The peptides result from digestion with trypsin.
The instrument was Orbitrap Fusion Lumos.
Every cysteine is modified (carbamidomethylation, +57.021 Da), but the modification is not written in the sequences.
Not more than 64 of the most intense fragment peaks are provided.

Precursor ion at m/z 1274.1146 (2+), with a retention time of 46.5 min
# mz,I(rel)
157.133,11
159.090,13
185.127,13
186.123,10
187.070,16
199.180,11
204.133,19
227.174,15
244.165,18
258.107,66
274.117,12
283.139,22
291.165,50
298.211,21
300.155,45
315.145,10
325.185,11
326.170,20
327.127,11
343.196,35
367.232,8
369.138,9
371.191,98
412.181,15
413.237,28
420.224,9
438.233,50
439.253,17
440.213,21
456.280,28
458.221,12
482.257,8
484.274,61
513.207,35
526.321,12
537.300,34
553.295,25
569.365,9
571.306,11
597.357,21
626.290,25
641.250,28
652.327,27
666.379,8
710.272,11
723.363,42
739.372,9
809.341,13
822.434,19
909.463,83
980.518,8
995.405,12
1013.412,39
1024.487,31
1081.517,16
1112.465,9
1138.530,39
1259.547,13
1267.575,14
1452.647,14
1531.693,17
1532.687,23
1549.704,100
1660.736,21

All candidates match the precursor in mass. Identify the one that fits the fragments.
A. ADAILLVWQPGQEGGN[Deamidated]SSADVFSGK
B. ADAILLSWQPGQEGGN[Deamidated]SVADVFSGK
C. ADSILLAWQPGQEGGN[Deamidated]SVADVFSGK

The answer is B. In terms of matched b and y ions, the counts are 11 for A, 19 for B and 15 for C.

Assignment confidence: 0.99
Assigned peaks: y2 (204.133) | y3 (291.165) | y4 (438.233) | y5 (537.300) | y6 (652.327) | y7 (723.363) | y8 (822.434) | y9 (909.463) | y10 (1024.487) | y11 (1081.517) | y12 (1138.530) | y13 (1267.575) | y15 (1452.647) | y16 (1549.704) | b2 (187.070) | b3 (258.107) | b4 (371.191) | b5 (484.274) | b6 (597.357) | y2-H2O (186.123) | y4-H2O (420.224) | y16-H2O (1531.693) | y16-NH3 (1532.687) | y17-NH3 (1660.736) | b7-H2O (666.379) | b9-H2O (980.518) | a4 (343.196) | a5 (456.280) | a6 (569.365) | int(AI-CO) (157.133) | int(AI) (185.127) | int(IL-CO) (199.180) | int(IL) (227.174) | int(SW) (274.117) | int(QPG) (283.139) | int(AIL) (298.211) | int(DAI) (300.155) | int(WQ) (315.145) | int(PGQE) (412.181) | int(DAIL) (413.237) | imm. W (159.090)